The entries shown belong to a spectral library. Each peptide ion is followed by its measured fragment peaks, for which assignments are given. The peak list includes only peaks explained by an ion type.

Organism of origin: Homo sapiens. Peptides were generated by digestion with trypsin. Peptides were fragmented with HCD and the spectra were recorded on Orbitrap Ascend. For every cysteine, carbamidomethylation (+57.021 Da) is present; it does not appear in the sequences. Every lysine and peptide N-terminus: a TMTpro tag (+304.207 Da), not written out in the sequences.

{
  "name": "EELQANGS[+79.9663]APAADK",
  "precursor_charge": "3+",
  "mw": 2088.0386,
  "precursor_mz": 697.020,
  "mz": [141.10,169.10,240.13,305.21,355.16,403.24,434.26,438.76,451.32,535.30,563.30,566.35,637.38,658.37,676.38,708.42,776.45,786.43,787.47,804.44,805.47,858.45,875.48,989.52,1002.55,1046.55,1115.57,1186.60],
  "rel": [278,223,115,66,81,634,103,41,390,30,451,497,608,29,474,410,63,31,35,584,999,33,367,168,62,75,197,401],
  "annotation": ["internal-AP-CO","internal-AP","internal-APA","cleaved tag","internal-PAAD","y5^2","b1","y6^2","y1","a2","b2","y2","y3","b3-H2O","b3","y4","a4","b4-H2O","y5-H2O","b4","y5","b5-NH3","b5","b6","y8-H3PO4","b7","b8-H3PO4","b9-H3PO4"]
}
Assignment confidence: almost certain

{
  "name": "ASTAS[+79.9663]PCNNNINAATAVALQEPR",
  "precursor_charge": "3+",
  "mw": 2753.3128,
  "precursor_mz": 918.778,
  "mz": [158.09,175.12,186.09,228.13,229.09,255.14,272.17,376.25,401.21,463.28,529.27,546.32,564.33,635.37,642.36,704.39,713.30,713.39,812.46,883.50,961.47,984.55,1055.58,1059.45,1075.52,1126.62,1173.49,1189.56,1223.64,1240.66,1287.54,1303.60,1353.75,1467.79,1514.67],
  "rel": [64,128,52,54,76,155,706,220,88,130,176,75,235,242,254,825,57,597,404,375,132,631,584,67,97,385,90,53,113,999,53,61,205,82,57],
  "annotation": ["y1-NH3","y1","internal-NA","internal-NI","internal-NN","y2-NH3","y2","b1","y3","b2","y4","b3-H2O","b3","b4","y5","b5-H3PO4","internal-PCNNNI","y6","y7","y8","b7-H3PO4","y9","y10","b7","b8-H3PO4","y11","b8","b9-H3PO4","y12-NH3","y12","b9","b10-H3PO4","y13","y14","b11"]
}
Assignment confidence: almost certain